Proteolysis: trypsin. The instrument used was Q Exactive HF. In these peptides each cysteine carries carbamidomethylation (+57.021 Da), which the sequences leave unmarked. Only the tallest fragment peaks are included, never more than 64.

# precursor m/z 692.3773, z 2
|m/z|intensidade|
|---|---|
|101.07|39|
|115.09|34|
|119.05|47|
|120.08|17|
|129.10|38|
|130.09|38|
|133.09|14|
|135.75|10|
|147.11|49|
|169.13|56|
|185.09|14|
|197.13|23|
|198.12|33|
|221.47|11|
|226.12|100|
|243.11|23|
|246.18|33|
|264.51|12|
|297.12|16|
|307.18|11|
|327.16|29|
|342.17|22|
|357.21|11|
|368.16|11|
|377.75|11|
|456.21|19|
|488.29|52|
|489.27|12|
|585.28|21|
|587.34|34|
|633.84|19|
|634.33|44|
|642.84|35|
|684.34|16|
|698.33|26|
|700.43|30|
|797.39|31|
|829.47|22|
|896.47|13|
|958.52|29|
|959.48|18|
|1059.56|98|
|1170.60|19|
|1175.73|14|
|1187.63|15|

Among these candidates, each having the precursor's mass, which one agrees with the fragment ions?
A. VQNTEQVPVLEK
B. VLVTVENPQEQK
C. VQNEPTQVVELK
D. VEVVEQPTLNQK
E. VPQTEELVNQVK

E, peptide VPQTEELVNQVK. Matched b and y ion counts: 3 for A, 2 for B, 4 for C, 2 for D and 13 for E.

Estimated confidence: 99%
Fragment matches:
mz,ion
101.07,imm(Q)
129.10,y1-18
130.09,y1-17
147.11,y1
169.13,a2
197.13,b2
198.12,internal-PQ-28
226.12,internal-PQ
243.11,internal-NQ
246.18,y2
307.18,b3-18
327.16,internal-PQT
342.17,internal-VNQ
357.21,y3-17
488.29,y4
587.34,y5
633.84,y11-18^2
634.33,y11-17^2
642.84,y11^2
700.43,y6
797.39,b7
829.47,y7
896.47,b8
958.52,y8
1059.56,y9
1170.60,y10-17
1187.63,y10